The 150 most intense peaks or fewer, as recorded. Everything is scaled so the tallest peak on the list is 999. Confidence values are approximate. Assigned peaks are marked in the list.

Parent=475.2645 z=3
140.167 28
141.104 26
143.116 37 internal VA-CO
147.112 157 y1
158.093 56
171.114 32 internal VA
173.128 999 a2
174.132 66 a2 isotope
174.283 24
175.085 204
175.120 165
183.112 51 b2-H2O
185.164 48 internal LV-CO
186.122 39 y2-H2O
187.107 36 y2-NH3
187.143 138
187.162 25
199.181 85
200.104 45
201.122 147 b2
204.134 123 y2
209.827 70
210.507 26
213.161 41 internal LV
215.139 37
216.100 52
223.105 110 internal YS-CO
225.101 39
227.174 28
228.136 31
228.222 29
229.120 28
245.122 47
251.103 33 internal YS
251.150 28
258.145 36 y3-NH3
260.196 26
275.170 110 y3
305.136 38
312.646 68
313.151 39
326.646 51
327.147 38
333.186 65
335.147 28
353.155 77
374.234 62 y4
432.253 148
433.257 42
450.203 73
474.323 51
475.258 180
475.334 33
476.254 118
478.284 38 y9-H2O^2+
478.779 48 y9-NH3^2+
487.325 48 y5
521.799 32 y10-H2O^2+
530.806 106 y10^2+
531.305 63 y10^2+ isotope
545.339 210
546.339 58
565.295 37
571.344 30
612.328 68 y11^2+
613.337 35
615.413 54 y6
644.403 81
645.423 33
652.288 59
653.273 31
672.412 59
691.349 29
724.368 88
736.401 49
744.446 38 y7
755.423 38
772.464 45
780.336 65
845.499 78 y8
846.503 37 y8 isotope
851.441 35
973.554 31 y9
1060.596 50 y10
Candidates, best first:
1. SIYSQTEKLVAGK (99%)
PTMs: none
Elemental formula: C63H106N16O21
Precursor mass error: -0.1 ppm
Matched intensity: 46%
Cleavages seen: 11 of 12
Protein match: Semenogelin-1 (SEMG1, P04279)
Location: 373-385
Organism: Homo sapiens
Observed mass: 1422.772 Da
Order taken from the database: S1-I2

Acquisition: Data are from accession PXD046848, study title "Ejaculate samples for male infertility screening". Taxonomy: Homo sapiens. The study compares the proteome of whole ejaculate with the proteomes of seminal plasma and spermatozoa separated from the same ejaculate. The aim is to judge whether ejaculate can serve as a simple specimen for protein markers of male fertility. Semen came from three healthy normozoospermic fertile donors; each fraction was measured by label-free shotgun proteomics with technical replicate injections. The proteins had been digested by trypsin. The instrument in this experiment was Q Exactive HF.